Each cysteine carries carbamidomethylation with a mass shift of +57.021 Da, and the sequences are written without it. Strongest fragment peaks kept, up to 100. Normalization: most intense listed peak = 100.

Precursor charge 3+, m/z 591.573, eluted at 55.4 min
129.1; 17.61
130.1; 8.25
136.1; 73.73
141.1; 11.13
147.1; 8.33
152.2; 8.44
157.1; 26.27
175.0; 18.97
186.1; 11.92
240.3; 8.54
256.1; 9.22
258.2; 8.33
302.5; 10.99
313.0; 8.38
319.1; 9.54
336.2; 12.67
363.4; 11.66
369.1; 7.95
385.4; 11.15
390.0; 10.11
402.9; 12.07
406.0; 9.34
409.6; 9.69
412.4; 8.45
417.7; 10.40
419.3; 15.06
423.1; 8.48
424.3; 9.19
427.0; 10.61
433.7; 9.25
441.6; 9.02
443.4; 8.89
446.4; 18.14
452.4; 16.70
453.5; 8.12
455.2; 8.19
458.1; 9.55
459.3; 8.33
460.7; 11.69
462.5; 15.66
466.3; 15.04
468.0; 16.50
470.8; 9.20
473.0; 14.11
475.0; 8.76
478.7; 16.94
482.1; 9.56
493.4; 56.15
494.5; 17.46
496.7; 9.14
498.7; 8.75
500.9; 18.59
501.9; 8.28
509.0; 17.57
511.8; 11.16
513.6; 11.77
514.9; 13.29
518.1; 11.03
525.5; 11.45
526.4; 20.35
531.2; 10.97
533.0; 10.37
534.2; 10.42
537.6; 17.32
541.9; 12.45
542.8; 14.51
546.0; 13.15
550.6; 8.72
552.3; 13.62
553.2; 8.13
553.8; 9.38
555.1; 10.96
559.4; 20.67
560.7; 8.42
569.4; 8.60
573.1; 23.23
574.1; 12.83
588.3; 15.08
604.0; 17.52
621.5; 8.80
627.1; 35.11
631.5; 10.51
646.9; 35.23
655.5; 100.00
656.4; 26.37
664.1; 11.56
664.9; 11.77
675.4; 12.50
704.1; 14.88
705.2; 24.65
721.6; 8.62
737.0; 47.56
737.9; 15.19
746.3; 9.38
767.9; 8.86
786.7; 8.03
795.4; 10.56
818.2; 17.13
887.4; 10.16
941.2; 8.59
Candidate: SDYGGSRDS(+79.97)FQSSGSR
Confidence in the match: likely, 65%
Alternatives: SDYGGS(+79.97)RDSFQSSGSR (long shot, 20%); SDYGGSRDSFQS(+79.97)SGSR (long shot, 10%)
The fragments leave the site open.
Protein match: Protein GTS1 (GTS1, P40956); Location: 179-194; Observed mass: 1771.697 Da
Ion assignments (best match):
y3	319.1
y5	493.4
y10^2+	604.0
y11^2+	646.9
b4	423.1
y12-H3PO4^2+	627.1
y13-H3PO4^2+	655.5
y14-H3PO4^2+	737.0
y1 or a2	175.0
imm Y	136.1
y5 iso1	494.5

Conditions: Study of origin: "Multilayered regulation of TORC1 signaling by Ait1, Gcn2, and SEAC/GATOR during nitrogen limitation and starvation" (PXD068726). Sampled organism(s): Saccharomyces cerevisiae. Digestion was done with trypsin. Run on Orbitrap Fusion Lumos. Fragment m/z values are accurate only to about 0.5.